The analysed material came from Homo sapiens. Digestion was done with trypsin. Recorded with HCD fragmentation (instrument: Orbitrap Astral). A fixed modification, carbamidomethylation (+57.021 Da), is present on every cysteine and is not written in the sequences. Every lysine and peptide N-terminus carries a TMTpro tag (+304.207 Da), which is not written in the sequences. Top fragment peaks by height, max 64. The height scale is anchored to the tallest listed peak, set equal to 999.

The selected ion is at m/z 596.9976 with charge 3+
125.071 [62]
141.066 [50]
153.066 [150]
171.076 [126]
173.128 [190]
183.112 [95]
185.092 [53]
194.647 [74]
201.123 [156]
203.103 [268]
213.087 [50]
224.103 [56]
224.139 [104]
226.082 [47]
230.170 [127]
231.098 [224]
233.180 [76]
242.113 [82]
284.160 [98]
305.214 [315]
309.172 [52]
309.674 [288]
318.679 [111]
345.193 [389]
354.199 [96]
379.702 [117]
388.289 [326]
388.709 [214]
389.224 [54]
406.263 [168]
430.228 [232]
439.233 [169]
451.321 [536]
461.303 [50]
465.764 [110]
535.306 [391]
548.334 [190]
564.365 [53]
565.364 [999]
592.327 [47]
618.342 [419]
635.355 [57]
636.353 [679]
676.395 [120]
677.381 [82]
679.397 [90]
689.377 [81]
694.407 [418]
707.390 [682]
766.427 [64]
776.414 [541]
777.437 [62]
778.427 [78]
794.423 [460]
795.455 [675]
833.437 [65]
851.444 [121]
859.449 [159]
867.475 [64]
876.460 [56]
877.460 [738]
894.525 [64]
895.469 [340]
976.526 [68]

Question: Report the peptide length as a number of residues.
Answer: Number of residues: 11.

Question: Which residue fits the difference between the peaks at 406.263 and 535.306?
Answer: Measured gap 129.043 versus residue mass 129.043: a match to glutamate (E).

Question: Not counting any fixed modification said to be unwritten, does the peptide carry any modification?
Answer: No, there is none to report.

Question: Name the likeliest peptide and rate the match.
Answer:
  TETASTVTENK (prob. 99%)

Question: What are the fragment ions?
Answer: int TV-CO (173.128); int TV-H2O (183.112); int TV (201.123); int ET-CO (203.103); int ET-H2O (213.087); int ET (231.098); cleaved tag (305.214); y4-H2O++ (389.224); b1 (406.263); y1 (451.321); b2 (535.306); y2-NH3 (548.334); y2 (565.364); b3-H2O (618.342); b3 (636.353); y3-H2O (676.395); y3-NH3 (677.381); a4 (679.397); b4-H2O (689.377); y3 (694.407); b4 (707.390); a5 (766.427); b5-H2O (776.414); y4-H2O (777.437); y4-NH3 (778.427); b5 (794.423); y4 (795.455); a6 (867.475); b6-H2O (877.460); y5 (894.525); b6 (895.469); b7-H2O (976.526)

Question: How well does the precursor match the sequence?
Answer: -2.9 ppm, based on a calculated m/z of 596.9993.